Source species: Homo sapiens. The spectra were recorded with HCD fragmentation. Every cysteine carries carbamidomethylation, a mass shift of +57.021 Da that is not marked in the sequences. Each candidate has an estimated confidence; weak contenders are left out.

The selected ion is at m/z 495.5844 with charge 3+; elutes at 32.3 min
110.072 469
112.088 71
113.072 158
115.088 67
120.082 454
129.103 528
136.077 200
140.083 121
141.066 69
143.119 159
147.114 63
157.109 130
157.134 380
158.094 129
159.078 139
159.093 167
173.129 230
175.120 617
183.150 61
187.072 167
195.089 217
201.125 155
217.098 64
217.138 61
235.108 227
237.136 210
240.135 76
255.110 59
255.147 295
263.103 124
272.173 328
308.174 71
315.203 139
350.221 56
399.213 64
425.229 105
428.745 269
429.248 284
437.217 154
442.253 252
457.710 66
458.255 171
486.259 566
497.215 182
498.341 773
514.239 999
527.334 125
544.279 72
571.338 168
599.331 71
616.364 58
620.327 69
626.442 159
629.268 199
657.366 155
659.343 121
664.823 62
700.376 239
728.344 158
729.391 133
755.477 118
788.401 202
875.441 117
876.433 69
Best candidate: RNQDDRELWPR
Probability: 99%
Chemical formula: C62H97N23O20
Monoisotopic mass: 1483.7280 Da
Error: +2.3 ppm
Intensity explained: 40%
Protein match: L-dopachrome tautomerase (DCT, P40126)
Residues: 78-88
Observed mass: 1483.731 Da
Fragment assignments:
112.088 → imm. R-NH3
157.109 → y1-H2O+
158.094 → y1-NH3+
159.093 → imm. W
175.120 → y1+
255.147 → y2-NH3+
272.173 → y2+
399.213 → b3+
428.745 → y6++
429.248 → y6++ isotope
457.710 → b7++
458.255 → y3+
486.259 → y7++
497.215 → b4-NH3+
514.239 → b4+
571.338 → y4+
629.268 → b5+
664.823 → y10++
700.376 → y5+